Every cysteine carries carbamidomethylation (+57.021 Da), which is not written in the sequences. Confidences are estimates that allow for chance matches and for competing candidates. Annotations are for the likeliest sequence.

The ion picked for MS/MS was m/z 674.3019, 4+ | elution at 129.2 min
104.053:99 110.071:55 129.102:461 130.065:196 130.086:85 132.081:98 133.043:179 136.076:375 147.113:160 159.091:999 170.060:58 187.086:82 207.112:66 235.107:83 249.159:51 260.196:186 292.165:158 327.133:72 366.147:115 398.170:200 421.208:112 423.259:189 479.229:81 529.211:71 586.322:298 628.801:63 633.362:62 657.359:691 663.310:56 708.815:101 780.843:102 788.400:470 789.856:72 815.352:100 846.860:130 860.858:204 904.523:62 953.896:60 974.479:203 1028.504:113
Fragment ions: 147.113 is y(1) +K, 260.196 is y(2) +I, 423.259 is y(3) +Y, 586.322 is y(4) +Y, 657.359 is y(5) +A, 788.400 is y(6) +M, 974.479 is y(7) +W, 292.165 is b(2) +YK, 421.208 is b(3) +E, 633.362 is b(5) +LV, 1028.504 is b(8) +EEH, 628.801 is b(10) 2+ +PM, 708.815 is b(11) 2+ +C, 780.843 is b(13) 2+ +SG, 860.858 is b(14) 2+ +C, 953.896 is b(15) 2+ +W, 129.102 is y(1)-H2O, 130.086 is y(1)-NH3, 479.229 is y(7)-NH3 2+, 207.112 is int AY-CO, 235.107 is int AY, 327.133 is int YY, 366.147 is int MAY, 398.170 is int AYY, 529.211 is int MAYY, 104.053 is imm. M, 110.071 is imm. H, 133.043 is imm. C(cam), 136.076 is imm. Y, 159.091 is imm. W
Best match: YKELVEEHPMCSGCWMAYYIK (99%)
Modifications: only the fixed ones; Molecular formula: C121H176N28O34S4; Theoretical neutral mass: 2693.1787 Da; Error: -0.1 ppm; Backbone bonds with an ion: 14 of 20; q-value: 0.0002; Order taken from the database: Y1-K2, L4-V5, E6-H8, P9-M10, S12-G13

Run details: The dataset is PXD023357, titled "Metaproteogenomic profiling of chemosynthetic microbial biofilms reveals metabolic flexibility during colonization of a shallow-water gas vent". Recorded for this sample: organism: microbial mat metagenome (Epsilon- and Gammaproteobacteria); material: filamentous microbial biofilm; setting: shallow-water marine gas vent, about 3 m depth; extract: total protein, Laemmli buffer and urea, in-gel trypsin digest; method: label-free nanoLC-MS/MS, C18, Q Exactive HF, data-dependent acquisition. Digestion enzyme: trypsin.